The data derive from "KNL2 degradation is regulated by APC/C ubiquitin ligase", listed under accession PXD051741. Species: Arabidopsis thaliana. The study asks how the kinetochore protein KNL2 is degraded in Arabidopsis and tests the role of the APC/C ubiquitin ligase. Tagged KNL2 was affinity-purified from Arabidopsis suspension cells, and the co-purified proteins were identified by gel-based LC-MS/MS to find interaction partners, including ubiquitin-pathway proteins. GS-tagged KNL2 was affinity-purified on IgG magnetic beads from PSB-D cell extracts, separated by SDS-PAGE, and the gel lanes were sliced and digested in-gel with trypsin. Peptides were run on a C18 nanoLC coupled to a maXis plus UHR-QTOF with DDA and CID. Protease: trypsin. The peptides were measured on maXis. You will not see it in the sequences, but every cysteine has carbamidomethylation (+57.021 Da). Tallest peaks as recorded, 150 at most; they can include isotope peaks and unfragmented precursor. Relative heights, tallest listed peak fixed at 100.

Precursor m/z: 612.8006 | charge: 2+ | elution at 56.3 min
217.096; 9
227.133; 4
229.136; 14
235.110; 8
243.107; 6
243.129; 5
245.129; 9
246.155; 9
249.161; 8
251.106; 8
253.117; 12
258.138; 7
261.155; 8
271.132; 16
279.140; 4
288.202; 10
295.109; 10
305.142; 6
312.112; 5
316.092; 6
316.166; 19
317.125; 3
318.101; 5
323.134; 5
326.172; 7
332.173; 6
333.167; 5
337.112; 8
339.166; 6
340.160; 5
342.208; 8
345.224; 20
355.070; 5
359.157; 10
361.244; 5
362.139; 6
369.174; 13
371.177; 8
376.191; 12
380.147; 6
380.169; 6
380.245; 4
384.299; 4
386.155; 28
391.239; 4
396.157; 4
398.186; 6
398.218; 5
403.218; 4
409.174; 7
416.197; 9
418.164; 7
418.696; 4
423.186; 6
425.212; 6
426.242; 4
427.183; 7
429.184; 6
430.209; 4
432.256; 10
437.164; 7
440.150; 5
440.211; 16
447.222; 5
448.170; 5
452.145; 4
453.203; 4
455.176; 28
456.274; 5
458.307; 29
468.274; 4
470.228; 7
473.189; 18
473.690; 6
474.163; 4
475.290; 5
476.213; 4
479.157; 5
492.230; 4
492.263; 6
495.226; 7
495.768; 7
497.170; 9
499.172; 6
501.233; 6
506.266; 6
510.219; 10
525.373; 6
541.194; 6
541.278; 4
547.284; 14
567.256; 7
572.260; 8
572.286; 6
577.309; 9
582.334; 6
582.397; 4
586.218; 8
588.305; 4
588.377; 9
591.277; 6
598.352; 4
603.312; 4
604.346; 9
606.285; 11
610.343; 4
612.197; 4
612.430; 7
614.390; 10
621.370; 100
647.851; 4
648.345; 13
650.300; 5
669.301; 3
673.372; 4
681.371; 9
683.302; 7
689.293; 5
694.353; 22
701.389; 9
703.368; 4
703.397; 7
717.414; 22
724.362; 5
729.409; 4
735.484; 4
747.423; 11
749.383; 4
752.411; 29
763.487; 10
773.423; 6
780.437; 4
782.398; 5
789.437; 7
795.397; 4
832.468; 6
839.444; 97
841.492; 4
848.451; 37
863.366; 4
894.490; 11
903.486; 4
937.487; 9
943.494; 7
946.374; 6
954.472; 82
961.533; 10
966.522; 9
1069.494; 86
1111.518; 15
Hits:
  (ac)-LDDSMYLVAR (prob. 0.90)
Formula: C53H85N13O18S | Monoisotopic mass: 1223.5856 Da | Precursor error: +0.8 ppm | Matched intensity: 39% | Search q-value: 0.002 | Observed mass: 1223.587 Da | Residues whose order the peaks leave open: A9-R10
Fragment ions: {"246.155": "y2", "253.117": "b2-H2O", "271.132": "b2", "295.109": "internal-MY", "345.224": "y3", "386.155": "b3", "455.176": "b4-H2O", "458.307": "y4", "473.189": "b4", "495.226": "internal-SMYL", "497.170": "internal-DSMY", "586.218": "b5-H2O", "604.346": "y5-NH3", "621.370": "y5", "752.411": "y6", "839.444": "y7", "954.472": "y8", "1069.494": "y9"}